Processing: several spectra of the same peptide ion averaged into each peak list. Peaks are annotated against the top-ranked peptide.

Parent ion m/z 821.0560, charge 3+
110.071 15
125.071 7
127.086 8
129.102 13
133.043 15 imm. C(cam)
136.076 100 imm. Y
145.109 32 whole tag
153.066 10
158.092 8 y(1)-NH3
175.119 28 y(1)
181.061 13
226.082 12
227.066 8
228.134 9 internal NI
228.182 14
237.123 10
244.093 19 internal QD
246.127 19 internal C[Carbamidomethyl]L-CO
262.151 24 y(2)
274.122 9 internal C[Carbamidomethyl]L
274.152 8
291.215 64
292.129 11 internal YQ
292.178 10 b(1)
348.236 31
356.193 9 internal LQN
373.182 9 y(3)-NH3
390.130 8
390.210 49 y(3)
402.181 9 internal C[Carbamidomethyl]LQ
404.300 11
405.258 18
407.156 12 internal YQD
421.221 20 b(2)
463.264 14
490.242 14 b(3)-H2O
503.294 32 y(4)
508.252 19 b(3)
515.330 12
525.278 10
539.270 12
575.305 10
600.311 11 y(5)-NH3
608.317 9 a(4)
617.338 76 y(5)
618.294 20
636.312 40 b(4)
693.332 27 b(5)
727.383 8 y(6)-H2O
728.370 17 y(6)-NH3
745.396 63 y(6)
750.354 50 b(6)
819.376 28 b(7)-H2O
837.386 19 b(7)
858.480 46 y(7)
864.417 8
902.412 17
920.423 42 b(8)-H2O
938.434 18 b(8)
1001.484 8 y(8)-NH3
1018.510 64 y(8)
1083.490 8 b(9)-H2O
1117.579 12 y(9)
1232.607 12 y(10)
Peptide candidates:
* [iTRAQ4plex]-FESQGGSTYQDVC[Carbamidomethyl]LQNIQSR, very strong
Calculated mass: 2460.1461 Da
Intensity explained: 74%

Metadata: Sample source (organism): Plasmodium falciparum. Ions fragmented via HCD.